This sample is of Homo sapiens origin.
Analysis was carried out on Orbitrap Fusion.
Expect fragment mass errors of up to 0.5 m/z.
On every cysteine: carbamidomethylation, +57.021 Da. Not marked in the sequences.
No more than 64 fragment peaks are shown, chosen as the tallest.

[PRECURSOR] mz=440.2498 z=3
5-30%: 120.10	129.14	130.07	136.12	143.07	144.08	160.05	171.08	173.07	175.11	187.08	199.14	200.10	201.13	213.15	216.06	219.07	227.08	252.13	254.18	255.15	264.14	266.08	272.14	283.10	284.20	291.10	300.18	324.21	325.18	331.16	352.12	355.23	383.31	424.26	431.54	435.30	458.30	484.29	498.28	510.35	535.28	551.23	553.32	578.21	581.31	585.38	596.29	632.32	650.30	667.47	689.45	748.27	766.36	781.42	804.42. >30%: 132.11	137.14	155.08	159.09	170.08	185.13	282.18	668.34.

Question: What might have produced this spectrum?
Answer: WISQDK(+8)EVAVK(+8)
Confidence in the match: very high
Close rivals: none

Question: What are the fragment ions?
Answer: [(137.14, "y1-H2O"), (159.09, "W immonium"), (155.08, "y1"), (282.18, "b2-H2O"), (272.14, "a2"), (510.35, "y9^2"), (254.18, "y2"), (424.26, "y4"), (553.32, "y5"), (766.36, "b6"), (325.18, "y3"), (300.18, "b2"), (804.42, "y7"), (689.45, "y6")]

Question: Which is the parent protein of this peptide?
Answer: Mitogen-activated protein kinase kinase kinase 20 (MAP3K20, Q9NYL2), residues 35 to 45.

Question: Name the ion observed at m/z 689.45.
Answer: m/z 689.45 corresponds to y6, i.e. the last 6 residues (KEVAVK), charge 1+.

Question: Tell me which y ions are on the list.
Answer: y1, y2, y3, y4, y5, y6, y7 and y9.